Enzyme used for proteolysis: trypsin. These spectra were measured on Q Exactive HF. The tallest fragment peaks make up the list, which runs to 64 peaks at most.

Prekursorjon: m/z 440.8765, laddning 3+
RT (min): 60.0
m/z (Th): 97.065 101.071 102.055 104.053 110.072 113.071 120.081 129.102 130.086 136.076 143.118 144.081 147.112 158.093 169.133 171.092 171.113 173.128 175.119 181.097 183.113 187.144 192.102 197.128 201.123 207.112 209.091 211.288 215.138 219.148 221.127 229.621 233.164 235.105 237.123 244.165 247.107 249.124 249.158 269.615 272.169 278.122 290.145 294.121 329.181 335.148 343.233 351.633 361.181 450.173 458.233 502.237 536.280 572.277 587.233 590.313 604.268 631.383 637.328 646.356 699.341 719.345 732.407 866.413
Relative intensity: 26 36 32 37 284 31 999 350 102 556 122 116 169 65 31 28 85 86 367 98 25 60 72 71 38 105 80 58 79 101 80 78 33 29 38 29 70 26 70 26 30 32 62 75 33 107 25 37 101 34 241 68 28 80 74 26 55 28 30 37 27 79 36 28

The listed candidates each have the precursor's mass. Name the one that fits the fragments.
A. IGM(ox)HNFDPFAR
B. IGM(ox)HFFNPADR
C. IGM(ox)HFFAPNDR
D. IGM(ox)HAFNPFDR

Answer: B
The matched b and y ions number 5 for A, 12 for B, 8 for C and 6 for D.

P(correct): 99%
Identified fragments: 120.081 (imm F), 175.119 (y1), 110.072 (imm H), 458.233 (y4), 143.118 (a2), 361.181 (y3), 181.097 (y3^2), 171.113 (b2), 572.277 (y5), 719.345 (y6), 229.621 (y4^2), 502.237 (y8^2), 158.093 (y1-NH3), 290.145 (y2), 604.268 (y10^2), 104.053 (imm M), 866.413 (y7)